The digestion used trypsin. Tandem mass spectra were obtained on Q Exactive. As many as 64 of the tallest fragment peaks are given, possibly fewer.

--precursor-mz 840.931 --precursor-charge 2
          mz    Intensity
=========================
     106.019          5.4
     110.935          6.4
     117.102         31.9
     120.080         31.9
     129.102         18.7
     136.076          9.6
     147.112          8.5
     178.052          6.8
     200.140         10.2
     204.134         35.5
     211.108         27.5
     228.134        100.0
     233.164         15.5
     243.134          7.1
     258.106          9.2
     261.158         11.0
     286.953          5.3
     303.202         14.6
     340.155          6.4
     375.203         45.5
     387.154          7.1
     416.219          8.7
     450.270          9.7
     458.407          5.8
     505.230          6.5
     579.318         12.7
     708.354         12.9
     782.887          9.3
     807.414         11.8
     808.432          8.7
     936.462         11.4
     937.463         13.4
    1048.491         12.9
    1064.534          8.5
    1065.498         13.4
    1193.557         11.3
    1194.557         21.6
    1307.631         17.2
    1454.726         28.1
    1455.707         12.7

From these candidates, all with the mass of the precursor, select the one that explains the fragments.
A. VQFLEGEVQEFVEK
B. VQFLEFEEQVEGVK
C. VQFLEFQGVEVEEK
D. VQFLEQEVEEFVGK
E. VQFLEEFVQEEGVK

D
Ion types: b and y; matched: 5 for A, 6 for B, 5 for C, 12 for D and 6 for E.

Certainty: 0.99
Peak identities: immonium F = 120.08 | y1-H2O+ = 129.10 | y1+ = 147.11 | a2+ = 200.14 | y2+ = 204.13 | b2-NH3+ = 211.11 | b2+ = 228.13 | FL-CO internal = 233.16 | LE internal = 243.13 | EQ internal = 258.11 | FL internal = 261.16 | y3+ = 303.20 | b3+ = 375.20 | y4+ = 450.27 | VEEF internal = 505.23 | y5+ = 579.32 | y6+ = 708.35 | y13-NH3++ = 782.89 | y7+ = 807.41 | y8+ = 936.46 | y8+ 13C = 937.46 | y9+ = 1064.53 | y10+ = 1193.56